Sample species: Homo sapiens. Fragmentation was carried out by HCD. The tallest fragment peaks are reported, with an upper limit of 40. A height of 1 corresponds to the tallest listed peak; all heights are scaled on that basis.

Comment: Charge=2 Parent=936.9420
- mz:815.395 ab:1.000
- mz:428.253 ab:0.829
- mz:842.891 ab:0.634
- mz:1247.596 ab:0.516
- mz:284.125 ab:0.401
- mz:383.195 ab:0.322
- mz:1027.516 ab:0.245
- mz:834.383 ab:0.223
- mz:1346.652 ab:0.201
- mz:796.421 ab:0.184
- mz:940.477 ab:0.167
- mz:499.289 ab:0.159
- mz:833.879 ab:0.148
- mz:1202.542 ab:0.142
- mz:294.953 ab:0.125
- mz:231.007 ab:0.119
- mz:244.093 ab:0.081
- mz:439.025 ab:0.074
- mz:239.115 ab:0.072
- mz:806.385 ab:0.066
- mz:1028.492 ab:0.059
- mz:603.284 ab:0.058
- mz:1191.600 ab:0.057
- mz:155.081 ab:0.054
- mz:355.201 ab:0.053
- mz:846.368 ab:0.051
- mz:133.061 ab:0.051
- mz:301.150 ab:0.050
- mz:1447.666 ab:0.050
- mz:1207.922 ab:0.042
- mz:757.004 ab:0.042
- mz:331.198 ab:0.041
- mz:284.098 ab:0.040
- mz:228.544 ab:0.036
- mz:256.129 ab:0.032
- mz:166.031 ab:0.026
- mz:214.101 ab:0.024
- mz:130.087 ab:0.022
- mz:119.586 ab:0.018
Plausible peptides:
1. DQPGEVGYSGSPAEAPPSK [secure]
PTMs: none
Elemental formula: C80H121N21O31
Mass error: +8.4 ppm
Matched intensity: 68%
Backbone bonds with an ion: 9 of 18
Protein match: RalBP1-associated Eps domain-containing protein 1 (REPS1, Q96D71)
Location: 382-400
Species: Homo sapiens
Measured neutral mass: 1871.869 Da
Stretches of unproven order: D1-Q2, P3-E5, G7-Y8, G10-S11, P12-E14, P17-K19
Peak annotations:
- mz:815.395 ab:1.000 [y(17) 2+]
- mz:428.253 ab:0.829 [y(4)]
- mz:842.891 ab:0.634 [none]
- mz:1247.596 ab:0.516 [y(13)]
- mz:284.125 ab:0.401 [internal-PGE]
- mz:383.195 ab:0.322 [internal-PGEV]
- mz:1027.516 ab:0.245 [y(11)]
- mz:834.383 ab:0.223 [none]
- mz:1346.652 ab:0.201 [y(14)]
- mz:796.421 ab:0.184 [y(8)]
- mz:940.477 ab:0.167 [y(10)]
- mz:499.289 ab:0.159 [y(5)]
- mz:833.879 ab:0.148 [none]
- mz:1202.542 ab:0.142 [none]
- mz:294.953 ab:0.125 [none]
- mz:231.007 ab:0.119 [none]
- mz:244.093 ab:0.081 [b(2)]
- mz:439.025 ab:0.074 [none]
- mz:239.115 ab:0.072 [none]
- mz:806.385 ab:0.066 [y(17)-H2O 2+]
- mz:1028.492 ab:0.059 [none]
- mz:603.284 ab:0.058 [internal-PGEVGY]
- mz:1191.600 ab:0.057 [none]
- mz:155.081 ab:0.054 [internal-PG]
- mz:355.201 ab:0.053 [none]
- mz:846.368 ab:0.051 [b(8)]
- mz:133.061 ab:0.051 [none]
- mz:301.150 ab:0.050 [none]
- mz:1447.666 ab:0.050 [none]
- mz:1207.922 ab:0.042 [none]
- mz:757.004 ab:0.042 [none]
- mz:331.198 ab:0.041 [y(3)]
- mz:284.098 ab:0.040 [none]
- mz:228.544 ab:0.036 [none]
- mz:256.129 ab:0.032 [internal-SPA]
- mz:166.031 ab:0.026 [none]
- mz:214.101 ab:0.024 [none]
- mz:130.087 ab:0.022 [y(1)-NH3]
- mz:119.586 ab:0.018 [none]